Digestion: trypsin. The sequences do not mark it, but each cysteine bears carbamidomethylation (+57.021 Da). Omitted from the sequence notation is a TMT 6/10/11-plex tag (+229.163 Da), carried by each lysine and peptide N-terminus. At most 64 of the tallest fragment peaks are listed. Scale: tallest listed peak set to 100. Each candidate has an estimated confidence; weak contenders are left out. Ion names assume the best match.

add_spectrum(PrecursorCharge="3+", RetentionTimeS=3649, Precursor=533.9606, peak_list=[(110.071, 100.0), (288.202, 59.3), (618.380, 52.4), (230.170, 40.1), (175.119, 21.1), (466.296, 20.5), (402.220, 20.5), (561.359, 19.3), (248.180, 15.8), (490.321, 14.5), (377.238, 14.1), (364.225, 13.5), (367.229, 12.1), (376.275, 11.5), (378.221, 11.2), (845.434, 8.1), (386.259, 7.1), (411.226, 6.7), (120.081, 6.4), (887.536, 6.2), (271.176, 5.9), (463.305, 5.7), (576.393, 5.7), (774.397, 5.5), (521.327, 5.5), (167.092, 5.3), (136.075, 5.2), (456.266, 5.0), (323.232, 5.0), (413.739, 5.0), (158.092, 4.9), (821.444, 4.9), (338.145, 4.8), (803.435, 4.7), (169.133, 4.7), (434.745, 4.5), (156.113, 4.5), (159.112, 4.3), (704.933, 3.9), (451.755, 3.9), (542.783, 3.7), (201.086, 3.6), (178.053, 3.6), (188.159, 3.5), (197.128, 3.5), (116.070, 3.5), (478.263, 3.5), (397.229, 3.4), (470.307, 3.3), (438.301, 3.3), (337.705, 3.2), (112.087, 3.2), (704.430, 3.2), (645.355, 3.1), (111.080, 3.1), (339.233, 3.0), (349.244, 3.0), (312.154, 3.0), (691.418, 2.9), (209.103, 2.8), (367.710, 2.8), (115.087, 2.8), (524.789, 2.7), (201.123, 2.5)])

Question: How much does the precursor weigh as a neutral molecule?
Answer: (m/z − 1.00728) × 3 = 1598.860 Da.

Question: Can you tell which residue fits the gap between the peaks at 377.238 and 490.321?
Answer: The interval measures 113.083 and matches leucine or isoleucine (L/I), residue mass 113.084.

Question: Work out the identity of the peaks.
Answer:
  175.119 y1
  288.202 y2
  645.355 y5
  774.397 y6
  845.434 y7
  377.238 b1
  490.321 b2
  561.359 b3
  618.380 b4
  378.221 b5(2+)
  413.739 b6(2+)
  478.263 b7(2+)
  542.783 b8(2+)
  158.092 y1-17
  271.176 y2-17
  349.244 a1
  201.086 AE internal
  209.103 HA internal
  338.145 HAE internal
  110.071 H immonium
  112.087 R-17 immonium
  120.081 F immonium
  230.170 tag ion

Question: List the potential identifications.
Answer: FLAGHAEELDLR
Chance of being right: 99%

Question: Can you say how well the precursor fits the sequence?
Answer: Expected m/z 533.9613; deviation -1.2 ppm.

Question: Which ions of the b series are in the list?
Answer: b1, b2, b3, b4, b5, b6, b7 and b8.

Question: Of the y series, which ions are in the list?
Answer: y1, y2, y5, y6 and y7.

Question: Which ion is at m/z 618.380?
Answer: The ion at m/z 618.380 is b4, corresponding to the first 4 residues (FLAG), charge 1+.